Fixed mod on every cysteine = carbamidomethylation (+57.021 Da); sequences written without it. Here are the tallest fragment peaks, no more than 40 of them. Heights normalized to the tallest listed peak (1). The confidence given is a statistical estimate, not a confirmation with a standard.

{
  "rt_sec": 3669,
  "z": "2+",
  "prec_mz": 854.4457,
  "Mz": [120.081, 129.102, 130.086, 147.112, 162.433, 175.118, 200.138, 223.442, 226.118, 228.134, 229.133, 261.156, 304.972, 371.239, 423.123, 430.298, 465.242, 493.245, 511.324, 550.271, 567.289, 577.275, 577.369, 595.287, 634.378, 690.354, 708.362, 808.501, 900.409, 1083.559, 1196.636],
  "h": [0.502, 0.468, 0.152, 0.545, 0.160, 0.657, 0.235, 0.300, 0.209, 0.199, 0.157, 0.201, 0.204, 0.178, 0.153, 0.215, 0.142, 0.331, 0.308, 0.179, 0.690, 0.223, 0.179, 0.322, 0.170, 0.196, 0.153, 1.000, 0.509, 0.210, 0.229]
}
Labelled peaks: 120.081 -> immonium F, 175.118 -> y1, 261.156 -> b2, 371.239 -> y3, 808.501 -> y7, 1083.559 -> y9, 1196.636 -> y10
Peptide: FINHLCDPNIIPVR
Probability correct: 90%
Modified residues: only the fixed ones | Molecular formula: C77H122N22O20S | Calculated monoisotopic mass: 1706.8926 Da | Cleavages seen: 6 of 13 | From protein: Histone-lysine N-methyltransferase EHMT2 (Ehmt2, Q9Z148) | Organism: Mus musculus | Order taken from the database: F1-I2, N3-H4, C6-D7, P8-I11, P12-V13

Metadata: Sample species: Mus musculus. Experimental condition: material: male germ cells; fraction: fraction 5. The peptides come from proteins digested with trypsin. Fragmentation was carried out by HCD, with Q Exactive HF as the instrument.